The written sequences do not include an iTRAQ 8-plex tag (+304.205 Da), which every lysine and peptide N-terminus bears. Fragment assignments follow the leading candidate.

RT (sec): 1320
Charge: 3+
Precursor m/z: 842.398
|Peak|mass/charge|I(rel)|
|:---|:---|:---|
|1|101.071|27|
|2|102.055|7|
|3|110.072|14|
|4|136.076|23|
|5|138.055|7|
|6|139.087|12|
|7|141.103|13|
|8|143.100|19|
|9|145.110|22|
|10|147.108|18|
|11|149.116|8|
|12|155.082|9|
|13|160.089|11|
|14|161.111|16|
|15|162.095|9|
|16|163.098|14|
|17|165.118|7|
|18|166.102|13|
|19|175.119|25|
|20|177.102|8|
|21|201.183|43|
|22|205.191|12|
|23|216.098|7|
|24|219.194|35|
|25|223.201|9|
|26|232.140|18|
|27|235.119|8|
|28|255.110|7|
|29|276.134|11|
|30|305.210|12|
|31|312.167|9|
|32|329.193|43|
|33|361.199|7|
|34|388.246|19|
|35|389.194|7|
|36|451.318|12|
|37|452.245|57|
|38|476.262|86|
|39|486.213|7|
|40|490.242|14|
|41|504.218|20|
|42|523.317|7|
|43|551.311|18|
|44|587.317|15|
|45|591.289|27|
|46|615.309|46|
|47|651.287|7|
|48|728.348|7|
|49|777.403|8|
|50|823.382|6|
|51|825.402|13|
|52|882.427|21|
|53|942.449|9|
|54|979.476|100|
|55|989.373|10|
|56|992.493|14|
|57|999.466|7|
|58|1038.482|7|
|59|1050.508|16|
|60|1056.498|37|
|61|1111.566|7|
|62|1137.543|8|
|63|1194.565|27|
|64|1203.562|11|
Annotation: 175.12 is y_1, 232.14 is y_2, 329.19 is y_3, 476.26 is y_4, 591.29 is y_5, 728.35 is y_6, 825.40 is y_7, 882.43 is y_8, 979.48 is y_9, 490.24 is y_9^2, 1050.51 is y_10, 1137.54 is y_11, 1194.57 is y_12, 452.25 is b_1, 615.31 is b_2, 942.45 is b_5, 999.47 is b_6, 1056.50 is b_7, 1203.56 is b_8, 312.17 is y_3-17, 551.31 is b_2-64, 777.40 is b_4-64, 992.49 is b_7-64, 1038.48 is b_7-18, 587.32 is a_2, 155.08 is internal PG, 216.10 is internal TGG, 235.12 is internal PH, 276.13 is internal FQ, 389.19 is internal PGPH, 504.22 is internal PGPHD, 651.29 is internal PGPHDF, 101.07 is imm(Q), 102.06 is imm(E), 110.07 is imm(H), 136.08 is imm(Y)
Leading candidate: M[Oxidation]YPETGGFQGSAPGPHDFPGR, probability 99%
Chemical formula: C105[13C]7H161N30[15N]O34S; Bond coverage: 18 of 20; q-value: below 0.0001; Residues the ladder does not order: P3-T5

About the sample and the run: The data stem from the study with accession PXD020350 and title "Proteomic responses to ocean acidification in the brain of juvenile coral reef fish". The sample was sourced from Acanthochromis polyacanthus. Conditions of this sample: material: whole brain; time: juvenile, 5 weeks old; extract: protein, tryptic peptides, SCX fractionated; mixed channels: control and elevated CO2 (short-term, long-term, inter-generational) for sensitive and tolerant parental phenotypes. Cleaved with trypsin. Spectra from Q Exactive HF.